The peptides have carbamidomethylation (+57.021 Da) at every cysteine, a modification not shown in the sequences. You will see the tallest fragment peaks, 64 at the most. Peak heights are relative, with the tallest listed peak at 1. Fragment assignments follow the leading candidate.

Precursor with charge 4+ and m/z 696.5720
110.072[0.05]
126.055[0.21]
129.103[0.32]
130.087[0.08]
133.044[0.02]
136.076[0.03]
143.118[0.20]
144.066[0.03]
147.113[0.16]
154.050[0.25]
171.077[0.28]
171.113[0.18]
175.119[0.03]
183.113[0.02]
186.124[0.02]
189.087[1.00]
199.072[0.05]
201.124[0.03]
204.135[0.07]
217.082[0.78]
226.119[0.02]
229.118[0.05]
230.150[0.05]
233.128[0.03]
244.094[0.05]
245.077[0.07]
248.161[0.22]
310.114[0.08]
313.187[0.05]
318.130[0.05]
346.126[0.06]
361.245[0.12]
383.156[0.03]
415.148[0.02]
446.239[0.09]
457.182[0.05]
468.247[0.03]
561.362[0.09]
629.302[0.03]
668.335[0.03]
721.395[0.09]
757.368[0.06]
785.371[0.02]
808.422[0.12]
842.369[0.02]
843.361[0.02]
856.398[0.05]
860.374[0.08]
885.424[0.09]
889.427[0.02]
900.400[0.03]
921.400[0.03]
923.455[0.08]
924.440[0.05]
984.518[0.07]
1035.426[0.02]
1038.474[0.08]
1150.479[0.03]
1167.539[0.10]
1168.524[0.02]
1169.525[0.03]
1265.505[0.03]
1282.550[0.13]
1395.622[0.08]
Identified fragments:
147.11  y1 +K
248.16  y2 +T
361.25  y3 +L
561.36  y5 +SL
721.40  y6 +C
808.42  y7 +S
923.46  y8 +D
1038.47  y9 +D
1282.55  y11 +DE
1395.62  y12 +L
856.40  y23(3+)
217.08  b2 +SE
318.13  b3 +T
129.10  y1-H2O
130.09  y1-NH3
230.15  y2-H2O
199.07  b2-H2O
415.15  b4-H2O
189.09  a2
183.11  SL-H2O internal
186.12  GK internal
201.12  SL internal
226.12  QP internal
229.12  LD internal
244.09  EN internal
245.08  DE internal
313.19  PSK internal
346.13  ETD internal
133.04  imm(C(cam))
Likeliest peptide: SETDENSGKQPSKLDEDDSCSLLTK (confidence 0.99)
Mods: only the fixed ones | Matched intensity: 62% | Bonds covered: 12 of 24 | From protein: Claspin (CLSPN, Q9HAW4) | Location: 744-768 | Precursor neutral mass: 2782.259 Da

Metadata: The sample was obtained from Homo sapiens. Recorded for this sample: strain: HEK293T; material: cells; method: Q Exactive, data-dependent MS/MS. The protein sample was treated with trypsin for digestion. How were the ions fragmented? By HCD.